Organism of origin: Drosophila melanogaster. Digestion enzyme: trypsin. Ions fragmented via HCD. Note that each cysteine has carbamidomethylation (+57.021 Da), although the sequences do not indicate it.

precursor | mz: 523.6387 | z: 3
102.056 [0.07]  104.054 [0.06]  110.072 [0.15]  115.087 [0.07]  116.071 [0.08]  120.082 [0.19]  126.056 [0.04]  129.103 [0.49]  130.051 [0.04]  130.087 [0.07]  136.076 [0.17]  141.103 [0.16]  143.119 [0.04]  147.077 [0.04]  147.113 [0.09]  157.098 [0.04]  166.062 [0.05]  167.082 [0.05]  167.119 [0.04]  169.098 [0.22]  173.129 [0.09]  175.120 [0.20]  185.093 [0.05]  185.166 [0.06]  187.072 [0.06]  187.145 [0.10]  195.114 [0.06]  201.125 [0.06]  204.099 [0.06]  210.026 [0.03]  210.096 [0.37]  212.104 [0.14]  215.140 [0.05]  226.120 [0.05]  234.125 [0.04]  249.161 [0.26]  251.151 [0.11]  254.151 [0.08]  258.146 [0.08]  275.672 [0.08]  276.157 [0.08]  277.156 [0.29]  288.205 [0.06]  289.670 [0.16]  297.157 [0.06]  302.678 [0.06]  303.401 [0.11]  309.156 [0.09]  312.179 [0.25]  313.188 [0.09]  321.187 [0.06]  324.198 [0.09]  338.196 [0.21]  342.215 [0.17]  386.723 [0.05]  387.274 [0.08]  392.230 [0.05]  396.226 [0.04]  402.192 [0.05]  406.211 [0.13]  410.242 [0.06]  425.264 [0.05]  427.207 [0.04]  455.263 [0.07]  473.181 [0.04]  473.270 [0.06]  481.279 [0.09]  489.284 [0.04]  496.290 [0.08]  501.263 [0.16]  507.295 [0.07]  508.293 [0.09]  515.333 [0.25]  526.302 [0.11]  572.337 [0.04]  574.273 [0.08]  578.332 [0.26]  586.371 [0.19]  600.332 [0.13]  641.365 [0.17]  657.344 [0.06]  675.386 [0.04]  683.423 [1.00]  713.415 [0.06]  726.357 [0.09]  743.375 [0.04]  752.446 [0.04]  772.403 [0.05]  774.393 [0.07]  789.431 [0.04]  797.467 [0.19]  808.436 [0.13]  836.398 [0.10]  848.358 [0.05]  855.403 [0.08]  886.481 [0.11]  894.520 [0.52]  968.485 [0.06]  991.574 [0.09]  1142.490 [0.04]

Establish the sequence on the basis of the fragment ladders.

Neutral precursor mass: 1567.894 Da, from m/z 523.6387 at charge 3+.

y series, C-terminal residue first, counted from water plus a proton (19.018):
y1 175.120: +156.102 = R
y2 288.205: +113.085 = L/I
y3 387.274: +99.069 = V
y4 515.333: +128.059 = Q
y5 586.371: +71.038 = A
y6 683.423: +97.052 = P
y7 797.467: +114.044 = N
y8 894.520: +97.053 = P
y9 991.574: +97.054 = P
From: last y ion; to: whole peptide (MH+); difference: 577.33 = a gap (residues unknown)

From the N-terminus, the b series, with one proton (1.007) as its origin:
b2 185.093: +184.086 = maybe P + S; order not shown
b3 313.188: +128.095 = K
b4 410.242: +97.054 = P
b5 481.279: +71.037 = A
b6 578.332: +97.053 = P
b7 675.386: +97.054 = P
b9 886.481: +211.095 = maybe N + P; order not shown

Result: <gap 184.086>KPAPPPNPAQVLR, incomplete where a mass is shown. Read L as L or I.

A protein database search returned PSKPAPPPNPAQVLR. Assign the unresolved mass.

- PS: calculated 184.085, observed 184.086
The whole peptide comes to 1567.883 Da, against 1567.894 measured.

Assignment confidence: 0.99
Fragment annotation: 683.423: y6 | 894.520: y8 | 578.332: b6 | 515.333: y4 | 338.196: b7²⁺ | 175.120: y1 | 797.467: y7 | 586.371: y5 | 342.215: y6²⁺ | 289.670: b6²⁺ | 406.211: PPPN internal | 886.481: b9 | 481.279: b5 | 313.188: b3 | 991.574: y9 | 309.156: PPN internal | 387.274: y3 | 496.290: y9²⁺ | 297.157: PAQ internal | 410.242: b4 | 288.205: y2 | 392.230: b4-H2O | 386.723: b8²⁺ | 167.082: b2-H2O | 185.093: b2 | 157.098: b3²⁺ | 675.386: b7 | 396.226: PAQV internal